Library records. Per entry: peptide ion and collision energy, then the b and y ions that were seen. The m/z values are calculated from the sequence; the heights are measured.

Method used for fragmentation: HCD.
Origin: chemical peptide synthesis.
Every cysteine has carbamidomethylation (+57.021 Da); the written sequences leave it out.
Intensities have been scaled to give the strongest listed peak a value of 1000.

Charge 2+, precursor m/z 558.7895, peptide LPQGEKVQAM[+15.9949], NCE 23
166.053 [80][y_1+]  211.144 [80][b_2+]
237.090 [100][y_2+]  339.203 [50][b_3+]
365.149 [30][y_3+]  396.224 [10][b_4+]
453.721 [110][y_8++]  464.217 [10][y_4+]
476.267 [40][b_9++]  502.247 [1000][y_9++]
525.267 [30][b_5+]  592.312 [30][y_5+]
653.362 [20][b_6+]  721.355 [20][y_6+]
752.430 [30][b_7+]  778.376 [150][y_7+]
880.489 [80][b_8+]  906.435 [130][y_8+]
951.526 [70][b_9+]  1003.488 [20][y_9+]

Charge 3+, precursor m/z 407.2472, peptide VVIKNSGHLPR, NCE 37
175.119 [220][y_1+]  199.144 [170][b_2+]
261.661 [90][y_4++]  272.172 [510][y_2+]
290.172 [30][y_5++]  333.688 [30][y_6++]
385.256 [260][y_3+]  390.709 [70][y_7++]
454.757 [310][y_8++]  511.299 [50][y_9++]
522.315 [140][y_4+]  523.311 [40][b_10++]
579.336 [210][y_5+]  666.368 [430][y_6+]
780.411 [1000][y_7+]  908.506 [200][y_8+]

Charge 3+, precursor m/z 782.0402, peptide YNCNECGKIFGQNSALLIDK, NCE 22
147.113 [26][y_1+]  262.140 [154][y_2+]
278.114 [282][b_2+]  375.224 [103][y_3+]
438.144 [128][b_3+]  488.308 [77][y_4+]
513.692 [51][b_8++]  552.187 [26][b_4+]
570.234 [103][b_9++]  601.392 [77][y_5+]
603.330 [128][y_11++]  643.768 [154][b_10++]
659.872 [26][y_12++]  672.429 [103][y_6+]
681.230 [77][b_5+]  736.308 [77][b_12++]
752.430 [231][y_14++]  759.461 [128][y_7+]
793.330 [77][b_13++]  832.445 [333][y_15++]
836.846 [26][b_14++]  873.504 [205][y_8+]
896.967 [154][y_16++]  928.906 [77][b_16++]
953.988 [410][y_17++]  985.448 [103][b_17++]
1026.377 [51][b_8+]  1034.004 [1000][y_18++]
1041.990 [77][b_18++]  1058.584 [308][y_10+]
1091.025 [205][y_19++]  1139.461 [103][b_9+]
1205.652 [179][y_11+]  1286.529 [26][b_10+]

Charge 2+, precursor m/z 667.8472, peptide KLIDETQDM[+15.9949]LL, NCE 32
132.102 [120][y_1+]  242.186 [100][b_2+]
245.186 [320][y_2+]  355.270 [370][b_3+]
392.221 [50][y_3+]  414.727 [30][b_7++]
470.297 [160][b_4+]  472.240 [260][b_8++]
507.248 [20][y_4+]  545.758 [110][b_9++]
599.340 [200][b_5+]  700.388 [190][b_6+]
828.446 [250][b_7+]  943.473 [1000][b_8+]
1090.509 [890][b_9+]  1203.593 [140][b_10+]

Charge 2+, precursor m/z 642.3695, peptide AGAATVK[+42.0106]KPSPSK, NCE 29
129.066 [80][b_2+]  147.113 [140][y_1+]
200.103 [620][b_3+]  234.145 [30][y_2+]
271.140 [270][b_4+]  331.198 [340][y_3+]
372.188 [160][b_5+]  407.245 [40][y_7++]
418.230 [60][y_4+]  456.779 [30][y_8++]
471.256 [110][b_6+]  507.303 [530][y_9++]
515.282 [690][y_5+]  542.822 [580][y_10++]
578.340 [340][y_11++]  606.851 [260][y_12++]
641.362 [130][b_7+]  643.377 [460][y_6+]
769.457 [80][b_8+]  813.483 [1000][y_7+]
912.551 [570][y_8+]  953.541 [180][b_10+]
1013.599 [780][y_9+]  1084.636 [160][y_10+]
1137.626 [40][b_12+]

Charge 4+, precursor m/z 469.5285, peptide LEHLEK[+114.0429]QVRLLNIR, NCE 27
175.119 [40][y_1+]  243.134 [90][b_2+]
288.203 [30][y_2+]  311.663 [20][b_5++]
380.193 [170][b_3+]  392.761 [100][y_6++]
402.246 [110][y_3+]  416.567 [20][b_9+++]
418.598 [50][y_9+++]  432.732 [50][b_6++]
442.295 [340][y_7++]  454.261 [20][b_10+++]
461.612 [20][y_10+++]  493.277 [50][b_4+]
496.762 [20][b_7++]  499.307 [80][y_11+++]
506.325 [490][y_8++]  515.330 [30][y_4+]
544.993 [630][y_12+++]  588.008 [1000][y_13+++]
622.320 [70][b_5+]  624.346 [20][b_9++]
627.394 [130][y_9++]  628.414 [40][y_5+]
680.888 [10][b_10++]  691.915 [140][y_10++]
748.457 [160][y_11++]  794.452 [10][b_12++]

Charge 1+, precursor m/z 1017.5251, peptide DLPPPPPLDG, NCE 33
229.118 [30][b_2+]  326.171 [60][b_3+]
401.203 [110][y_4+]  423.224 [90][b_4+]
498.256 [570][y_5+]  520.277 [100][b_5+]
595.309 [1000][y_6+]  617.329 [40][b_6+]
692.361 [480][y_7+]  714.382 [30][b_7+]
789.414 [390][y_8+]